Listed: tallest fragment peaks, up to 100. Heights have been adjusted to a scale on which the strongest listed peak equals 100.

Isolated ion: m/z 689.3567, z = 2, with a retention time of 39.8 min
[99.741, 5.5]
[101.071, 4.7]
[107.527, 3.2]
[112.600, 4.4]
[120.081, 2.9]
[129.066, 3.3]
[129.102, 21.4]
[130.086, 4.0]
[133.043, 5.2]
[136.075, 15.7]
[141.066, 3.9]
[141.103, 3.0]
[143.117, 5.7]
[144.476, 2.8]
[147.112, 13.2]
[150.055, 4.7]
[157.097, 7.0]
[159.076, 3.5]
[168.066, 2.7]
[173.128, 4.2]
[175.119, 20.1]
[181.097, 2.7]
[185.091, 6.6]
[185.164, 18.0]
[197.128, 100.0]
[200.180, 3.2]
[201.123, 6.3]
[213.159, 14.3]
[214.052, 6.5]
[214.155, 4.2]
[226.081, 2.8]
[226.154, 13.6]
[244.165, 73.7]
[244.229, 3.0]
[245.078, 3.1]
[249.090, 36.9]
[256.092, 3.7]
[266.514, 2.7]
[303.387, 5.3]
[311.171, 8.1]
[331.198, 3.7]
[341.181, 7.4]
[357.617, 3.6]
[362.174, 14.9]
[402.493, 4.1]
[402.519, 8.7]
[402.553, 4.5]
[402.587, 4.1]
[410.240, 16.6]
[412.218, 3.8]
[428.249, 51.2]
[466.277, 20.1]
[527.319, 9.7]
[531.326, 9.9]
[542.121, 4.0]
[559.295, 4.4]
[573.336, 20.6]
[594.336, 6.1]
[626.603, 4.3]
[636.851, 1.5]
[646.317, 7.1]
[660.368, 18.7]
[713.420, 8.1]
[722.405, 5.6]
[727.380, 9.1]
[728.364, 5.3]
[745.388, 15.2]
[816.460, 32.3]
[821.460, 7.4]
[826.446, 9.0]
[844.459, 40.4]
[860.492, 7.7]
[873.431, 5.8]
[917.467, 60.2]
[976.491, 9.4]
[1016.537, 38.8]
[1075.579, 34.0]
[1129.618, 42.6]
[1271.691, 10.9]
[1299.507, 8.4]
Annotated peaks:
175.119 y1 +R
573.336 y5
917.467 y8 +TQD
1016.537 y9 +V
1129.618 y10 +I
249.090 b2 +TM[Oxidation]
362.174 b3 +I
185.091 b2-CH4SO
101.071 imm Q
Assignment: TM[Oxidation]IVTQDGEVLR
Confidence: 0.90
Could also be: none found
PTMs: oxidation on M2 | Cleavages seen: 5 of 11 | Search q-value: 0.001
Likely also present: GTDEC[Carbamidomethyl]GVESLGVR (2+, m/z 689.82): b2 159.076, y5 531.326, y6 660.368, y8 816.460, y9 976.491

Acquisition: The biological source of the sample is Schistosoma mansoni. Sample conditions: material: esophageal fragment of adult worm; time: adult, 45 days after mouse infection. Protein digestion was performed with trypsin. Spectra from Q Exactive HF.